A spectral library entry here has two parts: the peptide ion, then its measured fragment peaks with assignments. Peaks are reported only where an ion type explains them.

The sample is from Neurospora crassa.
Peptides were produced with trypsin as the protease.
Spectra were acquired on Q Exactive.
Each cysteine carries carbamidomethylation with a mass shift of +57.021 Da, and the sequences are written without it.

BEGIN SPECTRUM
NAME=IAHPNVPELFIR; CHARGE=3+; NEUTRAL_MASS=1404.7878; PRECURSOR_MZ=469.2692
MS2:
> 322.1880/1000 [b3]
> 548.3570/985 [y4]
> 110.0720/940 [imm H]
> 175.1190/848 [y1]
> 120.0810/828 [imm F]
> 774.4520/653 [y6]
> 435.2720/646 [y3]
> 533.2850/601 [b5]
> 677.4010/579 [y5]
> 632.3520/467 [b6]
> 604.3580/311 [a6]
> 271.1760/255 [y2-17]
> 288.2030/244 [y2]
> 659.3920/224 [y5-18]
END SPECTRUM
Chance of being right: 99%

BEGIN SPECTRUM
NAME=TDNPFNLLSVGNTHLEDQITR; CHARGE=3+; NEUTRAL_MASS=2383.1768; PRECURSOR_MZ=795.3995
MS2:
> 359.1720/1000 [int. NPF]
> 874.4640/931 [y7]
> 517.3120/904 [y4]
> 1283.6350/838 [y11]
> 217.0820/793 [b2]
> 761.3790/766 [y6]
> 1011.5230/699 [y8]
> 120.0810/625 [imm F]
> 217.1340/611 [int. PF-28]
> 175.1190/553 [y1]
> 735.3710/546 [y13^2]
> 110.0720/444 [imm H]
> 642.3210/441 [y11^2]
> 1469.7430/434 [y13]
> 791.9130/433 [y14^2]
> 245.1290/407 [int. PF]
> 472.2570/399 [int. PFNL]
> 200.1390/381 [int. NL-28]
> 632.3370/377 [y5]
> 1112.5710/344 [y9]
> 691.8550/307 [y12^2]
> 189.0870/298 [a2]
> 506.2660/295 [y8^2]
> 262.1190/279 [int. FN]
> 331.1260/274 [b3]
> 228.1340/254 [int. NL]
> 276.1670/231 [y2]
> 558.2190/206 [b5-17]
> 375.2040/202 [int. FNL]
END SPECTRUM
Chance of being right: 99%